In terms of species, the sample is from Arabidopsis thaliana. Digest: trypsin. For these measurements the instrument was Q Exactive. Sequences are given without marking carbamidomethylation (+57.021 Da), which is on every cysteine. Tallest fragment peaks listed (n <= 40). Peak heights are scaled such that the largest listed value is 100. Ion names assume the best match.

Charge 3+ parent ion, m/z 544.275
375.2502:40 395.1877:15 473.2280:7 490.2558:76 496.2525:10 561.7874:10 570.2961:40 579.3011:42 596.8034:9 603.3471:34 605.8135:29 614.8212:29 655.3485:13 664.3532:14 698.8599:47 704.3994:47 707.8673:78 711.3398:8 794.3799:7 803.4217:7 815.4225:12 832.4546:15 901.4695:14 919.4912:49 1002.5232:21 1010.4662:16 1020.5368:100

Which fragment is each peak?
m/z 490.2558: y4+
m/z 570.2961: y10-H2O++
m/z 579.3011: y10++
m/z 603.3471: y5+
m/z 605.8135: y11-H2O++
m/z 614.8212: y11++
m/z 655.3485: y12-H2O++
m/z 664.3532: y12++
m/z 698.8599: y13-H2O++
m/z 704.3994: y6+
m/z 707.8673: y13++
m/z 815.4225: y7-NH3+
m/z 832.4546: y7+
m/z 901.4695: y8-H2O+
m/z 919.4912: y8+
m/z 1002.5232: y9-H2O+
m/z 1010.4662: b10-H2O+
m/z 1020.5368: y9+

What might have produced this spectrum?
  DTSVAHTSQTIDSLR (0.99)

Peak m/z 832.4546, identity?
The m/z 832.4546 peak is y7+, meaning the last 7 residues (QTIDSLR), charge 1+.

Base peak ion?
The signal at m/z 1020.5368 is annotated y9+: the last 9 residues (TSQTIDSLR), charge 1+.